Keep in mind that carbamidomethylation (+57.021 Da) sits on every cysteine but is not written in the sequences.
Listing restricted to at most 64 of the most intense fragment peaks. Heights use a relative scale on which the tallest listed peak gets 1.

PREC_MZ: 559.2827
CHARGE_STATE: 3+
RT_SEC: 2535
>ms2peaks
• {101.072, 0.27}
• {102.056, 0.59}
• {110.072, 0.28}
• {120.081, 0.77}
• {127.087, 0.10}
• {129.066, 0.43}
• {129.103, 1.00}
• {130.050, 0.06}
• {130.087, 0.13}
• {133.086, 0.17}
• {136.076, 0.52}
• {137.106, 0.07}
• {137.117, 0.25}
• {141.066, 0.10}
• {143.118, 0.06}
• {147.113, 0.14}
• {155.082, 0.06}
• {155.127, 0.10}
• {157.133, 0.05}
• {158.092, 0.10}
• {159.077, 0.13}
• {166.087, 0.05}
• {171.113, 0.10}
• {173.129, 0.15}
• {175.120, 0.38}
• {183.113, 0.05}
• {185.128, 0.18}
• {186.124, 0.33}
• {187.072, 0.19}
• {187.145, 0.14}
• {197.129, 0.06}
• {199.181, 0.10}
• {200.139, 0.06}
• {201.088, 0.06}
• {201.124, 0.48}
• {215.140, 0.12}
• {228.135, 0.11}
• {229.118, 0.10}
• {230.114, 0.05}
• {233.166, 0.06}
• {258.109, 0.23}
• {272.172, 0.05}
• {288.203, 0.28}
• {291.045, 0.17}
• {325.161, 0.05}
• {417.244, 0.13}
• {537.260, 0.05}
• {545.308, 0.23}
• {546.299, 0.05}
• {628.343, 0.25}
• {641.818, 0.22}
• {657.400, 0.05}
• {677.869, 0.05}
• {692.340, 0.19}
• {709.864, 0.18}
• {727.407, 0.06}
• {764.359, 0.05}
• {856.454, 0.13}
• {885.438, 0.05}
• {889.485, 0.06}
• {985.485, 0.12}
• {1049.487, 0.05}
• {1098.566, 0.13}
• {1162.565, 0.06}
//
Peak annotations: 175.120 = y_1; 288.203 = y_2; 417.244 = y_3; 545.308 = y_4; 692.340 = y_5; 1049.487 = y_8; 1162.565 = y_9; 709.864 = y_12^2+; 129.066 = b_2; 258.109 = b_3; 885.438 = b_9; 158.092 = y_1-NH3; 628.343 = y_5-CH4SO; 727.407 = y_6-CH4SO; 856.454 = y_7-CH4SO; 677.869 = y_12-CH4SO^2+; 101.072 = a_2; 230.114 = a_3; 102.056 = Imm-E
Sequences that fit:
1) AGEAGKLEEVM[Oxidation]QELR: 0.99
Modified residues: oxidation on M11; Molecular formula: C69H118N20O26S; Precursor error: +0.9 ppm; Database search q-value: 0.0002; Residues the ladder does not order: A1-G2, A4-K6

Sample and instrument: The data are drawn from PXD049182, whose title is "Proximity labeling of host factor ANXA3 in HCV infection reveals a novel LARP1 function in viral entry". Recorded for this sample: organism: Homo sapiens; hepatitis C virus; strain: Huh7.5; material: cell lysate streptavidin pull-down; extract: biotinylated proteins, streptavidin enrichment, in-gel trypsin digest. Digest: trypsin. Which instrument and fragmentation? Q Exactive and HCD.